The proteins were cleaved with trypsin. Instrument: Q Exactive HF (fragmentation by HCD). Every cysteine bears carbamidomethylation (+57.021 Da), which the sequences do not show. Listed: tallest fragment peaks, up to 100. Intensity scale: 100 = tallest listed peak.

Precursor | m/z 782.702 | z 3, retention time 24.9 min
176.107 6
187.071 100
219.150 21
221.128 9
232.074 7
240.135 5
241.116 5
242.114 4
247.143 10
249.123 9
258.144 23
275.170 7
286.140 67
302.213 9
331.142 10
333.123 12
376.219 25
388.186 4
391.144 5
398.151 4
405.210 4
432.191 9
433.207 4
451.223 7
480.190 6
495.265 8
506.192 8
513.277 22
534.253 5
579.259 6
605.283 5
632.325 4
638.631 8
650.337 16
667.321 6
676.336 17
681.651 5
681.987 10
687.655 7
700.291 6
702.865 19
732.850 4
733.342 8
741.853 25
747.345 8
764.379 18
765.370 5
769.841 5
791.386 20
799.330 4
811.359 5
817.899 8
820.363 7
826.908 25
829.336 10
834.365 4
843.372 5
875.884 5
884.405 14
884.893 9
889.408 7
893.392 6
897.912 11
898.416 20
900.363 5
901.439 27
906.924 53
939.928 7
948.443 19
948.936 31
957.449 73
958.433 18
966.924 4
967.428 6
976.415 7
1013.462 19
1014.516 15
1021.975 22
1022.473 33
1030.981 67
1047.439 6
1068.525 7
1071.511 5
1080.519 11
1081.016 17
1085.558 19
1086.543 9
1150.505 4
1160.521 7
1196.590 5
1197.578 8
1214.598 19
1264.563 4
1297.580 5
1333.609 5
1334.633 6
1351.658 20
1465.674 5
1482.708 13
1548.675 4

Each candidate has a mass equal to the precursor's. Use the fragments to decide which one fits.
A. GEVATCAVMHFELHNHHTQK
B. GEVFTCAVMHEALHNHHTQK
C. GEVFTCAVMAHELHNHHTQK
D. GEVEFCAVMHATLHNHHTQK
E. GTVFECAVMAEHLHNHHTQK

Choose B, GEVFTCAVMHEALHNHHTQK. A count of matched b and y ions gives 12 for A, 24 for B, 22 for C, 12 for D and 18 for E.

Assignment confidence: 99%
Assigned peaks: y2 275.170, y3 376.219, y4 513.277, y5 650.337, y6 764.379, y7 901.439, y7²⁺ 451.223, y8 1014.516, y9 1085.558, y10 1214.598, y11 1351.658, y11²⁺ 676.336, y12 1482.708, y12²⁺ 741.853, y13²⁺ 791.386, y14²⁺ 826.908, y15²⁺ 906.924, y16²⁺ 957.449, y17²⁺ 1030.981, y17³⁺ 687.655, y18²⁺ 1080.519, b2 187.071, b3 286.140, b4 433.207, b5 534.253, y4-H2O 495.265, y5-H2O 632.325, y7-NH3 884.405, y9-NH3 1068.525, y10-H2O 1196.590, y10-NH3 1197.578, y11-NH3 1334.633, y12-NH3 1465.674, y12-H2O²⁺ 732.850, y12-NH3²⁺ 733.342, y14-H2O²⁺ 817.899, y15-H2O²⁺ 897.912, y15-NH3²⁺ 898.416, y16-H2O²⁺ 948.443, y16-NH3²⁺ 948.936, y17-H2O²⁺ 1021.975, y17-NH3²⁺ 1022.473, y18-H2O²⁺ 1071.511, a3 258.144, a4 405.210, int(VF-CO) 219.150, int(FT-CO) 221.128, int(CA) 232.074, int(VF) 247.143, int(FT) 249.123, int(CAV) 331.142, int(TCA) 333.123, int(MHE) 398.151, int(TCAV) 432.191, int(FTCA) 480.190, y18²⁺ 13C 1081.016